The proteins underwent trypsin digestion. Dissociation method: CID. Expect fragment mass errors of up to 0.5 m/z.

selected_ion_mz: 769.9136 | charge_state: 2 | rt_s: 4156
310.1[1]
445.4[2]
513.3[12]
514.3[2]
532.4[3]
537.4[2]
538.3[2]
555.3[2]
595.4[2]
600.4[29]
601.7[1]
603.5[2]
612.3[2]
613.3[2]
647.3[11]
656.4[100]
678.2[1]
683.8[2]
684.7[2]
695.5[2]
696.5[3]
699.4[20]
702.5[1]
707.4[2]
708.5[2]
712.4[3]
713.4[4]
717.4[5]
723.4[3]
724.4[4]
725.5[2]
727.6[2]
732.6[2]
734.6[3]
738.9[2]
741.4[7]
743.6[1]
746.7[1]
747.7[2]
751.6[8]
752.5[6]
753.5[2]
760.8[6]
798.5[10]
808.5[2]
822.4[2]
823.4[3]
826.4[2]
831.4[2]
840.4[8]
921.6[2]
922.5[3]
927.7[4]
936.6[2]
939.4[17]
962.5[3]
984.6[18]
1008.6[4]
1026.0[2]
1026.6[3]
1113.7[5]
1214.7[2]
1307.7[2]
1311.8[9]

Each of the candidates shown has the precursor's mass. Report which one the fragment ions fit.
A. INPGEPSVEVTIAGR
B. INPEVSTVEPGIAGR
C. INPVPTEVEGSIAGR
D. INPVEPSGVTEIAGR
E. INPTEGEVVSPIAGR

(E)

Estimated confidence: 0.99
Assigned peaks:
513.3 → y5
600.4 → y6
699.4 → y7
798.5 → y8
927.7 → y9
984.6 → y10
1113.7 → y11
1311.8 → y13
656.4 → y13++
555.3 → b5
741.4 → b7
840.4 → b8
939.4 → b9
1026.6 → b10
1307.7 → b13
647.3 → y13-H2O++
537.4 → b5-H2O
723.4 → b7-H2O
724.4 → b7-NH3
823.4 → b8-NH3
921.6 → b9-H2O
922.5 → b9-NH3
1008.6 → b10-H2O
514.3 → y5 isotope
725.5 → b7-NH3 isotope